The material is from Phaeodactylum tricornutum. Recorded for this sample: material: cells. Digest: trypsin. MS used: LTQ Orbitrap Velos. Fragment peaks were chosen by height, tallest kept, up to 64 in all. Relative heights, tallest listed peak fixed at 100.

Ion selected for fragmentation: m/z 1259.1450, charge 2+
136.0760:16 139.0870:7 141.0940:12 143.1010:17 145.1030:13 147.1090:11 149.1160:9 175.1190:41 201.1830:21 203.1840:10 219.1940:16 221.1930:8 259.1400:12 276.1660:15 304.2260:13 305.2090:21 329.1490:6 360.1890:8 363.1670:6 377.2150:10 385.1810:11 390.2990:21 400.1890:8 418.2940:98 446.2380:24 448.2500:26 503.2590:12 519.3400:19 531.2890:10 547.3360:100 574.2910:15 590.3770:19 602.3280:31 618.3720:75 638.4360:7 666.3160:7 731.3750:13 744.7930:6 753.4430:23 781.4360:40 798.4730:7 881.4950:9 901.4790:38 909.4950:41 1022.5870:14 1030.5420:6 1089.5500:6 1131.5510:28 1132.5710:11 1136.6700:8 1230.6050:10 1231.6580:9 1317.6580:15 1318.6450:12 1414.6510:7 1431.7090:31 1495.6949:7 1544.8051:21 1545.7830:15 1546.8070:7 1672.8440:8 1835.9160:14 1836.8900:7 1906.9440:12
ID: [iTRAQ8plex]-LEAYQLNSVTEGIEAM[Oxidation]ATTR (prob. 0.99)
Modified residues: an iTRAQ 8-plex tag on the N-terminus and oxidation on M16; Elemental formula: C100[13C]7H177N28[15N]O38S; Monoisotopic mass: 2516.2735 Da; Bonds covered: 11 of 19; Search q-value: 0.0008; Protein's organism: Phaeodactylum tricornutum; Measured neutral mass: 2516.275 Da
Matched peaks:
136.08: imm(Y)
175.12: y1
259.14: y2-NH3
276.17: y2
305.21: intact tag
360.19: y3-NH3
363.17: internal AYQ
377.22: y3
390.30: a1
418.29: b1
448.25: y4
519.34: a2
531.29: y5-CH4SO
547.34: b2
590.38: a3
618.37: b3
666.32: y6
753.44: a4
781.44: b4
881.50: a5
909.50: b5
1022.59: b6
1317.66: y13-CH4SO
1431.71: y14-CH4SO
1495.69: y14
1672.84: y16-CH4SO
1835.92: y17-CH4SO
1906.94: y18-CH4SO